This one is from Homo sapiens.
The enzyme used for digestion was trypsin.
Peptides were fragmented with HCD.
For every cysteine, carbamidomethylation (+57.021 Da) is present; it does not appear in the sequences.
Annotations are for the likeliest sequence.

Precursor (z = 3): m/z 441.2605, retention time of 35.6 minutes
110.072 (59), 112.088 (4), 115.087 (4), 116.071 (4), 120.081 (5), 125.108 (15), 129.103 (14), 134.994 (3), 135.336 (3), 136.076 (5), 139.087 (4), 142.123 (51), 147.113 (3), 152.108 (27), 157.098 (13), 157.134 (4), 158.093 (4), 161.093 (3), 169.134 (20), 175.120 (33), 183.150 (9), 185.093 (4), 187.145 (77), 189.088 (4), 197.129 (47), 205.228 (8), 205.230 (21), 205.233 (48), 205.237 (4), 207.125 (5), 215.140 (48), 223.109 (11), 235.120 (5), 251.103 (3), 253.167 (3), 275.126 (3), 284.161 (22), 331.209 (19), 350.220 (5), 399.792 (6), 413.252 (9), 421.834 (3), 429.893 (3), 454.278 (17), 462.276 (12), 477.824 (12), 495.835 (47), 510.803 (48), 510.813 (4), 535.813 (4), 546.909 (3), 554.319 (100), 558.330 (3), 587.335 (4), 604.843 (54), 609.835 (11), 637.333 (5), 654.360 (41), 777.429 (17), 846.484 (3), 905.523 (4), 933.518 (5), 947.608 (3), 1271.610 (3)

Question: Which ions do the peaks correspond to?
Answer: 175.120 [y1] | 331.209 [y3] | 654.360 [y6] | 462.276 [y8++] | 510.803 [y9++] | 554.319 [y10++] | 604.843 [y11++] | 215.140 [b2] | 158.093 [y1-NH3] | 637.333 [y6-NH3] | 197.129 [b2-H2O] | 284.161 [b3-H2O] | 187.145 [a2] | 129.103 [int. GV-CO] | 157.098 [int. GV] | 161.093 [int. TS-CO] | 185.093 [int. SP] | 189.088 [int. TS] | 454.278 [int. SPLR] | 112.088 [imm R-NH3]

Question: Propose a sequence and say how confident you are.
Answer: {"LTSPLRPPEGVR": "99%"}

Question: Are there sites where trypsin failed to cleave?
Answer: Missed cleavages: none.

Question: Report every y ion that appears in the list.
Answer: y1, y3, y6, y8, y9, y10 and y11.

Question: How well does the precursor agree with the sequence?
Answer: The error is +6.3 ppm, given a calculated m/z of 441.2577.